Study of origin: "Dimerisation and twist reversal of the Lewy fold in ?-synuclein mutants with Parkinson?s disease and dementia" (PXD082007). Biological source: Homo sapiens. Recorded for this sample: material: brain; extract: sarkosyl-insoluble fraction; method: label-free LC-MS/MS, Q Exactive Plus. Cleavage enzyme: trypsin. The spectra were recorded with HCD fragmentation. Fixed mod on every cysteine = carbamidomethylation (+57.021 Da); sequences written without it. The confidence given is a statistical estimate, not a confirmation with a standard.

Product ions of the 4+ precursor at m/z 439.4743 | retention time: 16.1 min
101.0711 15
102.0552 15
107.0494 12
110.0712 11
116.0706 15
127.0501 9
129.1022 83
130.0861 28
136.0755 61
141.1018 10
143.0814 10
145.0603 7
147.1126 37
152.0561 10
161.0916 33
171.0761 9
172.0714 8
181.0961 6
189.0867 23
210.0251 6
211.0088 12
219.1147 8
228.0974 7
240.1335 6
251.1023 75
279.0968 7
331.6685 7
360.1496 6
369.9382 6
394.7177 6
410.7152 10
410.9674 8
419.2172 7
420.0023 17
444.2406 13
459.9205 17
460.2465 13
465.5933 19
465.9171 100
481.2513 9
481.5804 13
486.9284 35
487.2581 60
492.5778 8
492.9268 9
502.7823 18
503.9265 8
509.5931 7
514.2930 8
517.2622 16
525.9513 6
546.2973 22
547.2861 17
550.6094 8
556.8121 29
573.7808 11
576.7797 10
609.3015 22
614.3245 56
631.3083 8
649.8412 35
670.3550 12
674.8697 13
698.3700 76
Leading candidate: TSGNPAN[Deamidated]SARKPGSAGGPK
Confidence: probable, 90%
Chemical formula: C71H119N25O27
Calculated mass: 1753.8707 Da
Mass error: -1.5 ppm
Intensity explained: 43%
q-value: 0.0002
Observed mass: 1753.868 Da
Order taken from the database: T1-S2, S8-K11, P12-P18
Identified fragments: 129.1022 [y1-H2O]; 130.0861 [y1-NH3]; 147.1126 [y1]; 161.0916 [a2]; 171.0761 [b2-H2O]; 189.0867 [b2]; 228.0974 [b3-H2O]; 360.1496 [b4]; 465.9171 [y15+++]; 503.9265 [y16+++]; 556.8121 [y12++]; 614.3245 [y13++]; 649.8412 [y14++]; 670.3550 [y8]; 698.3700 [y15++]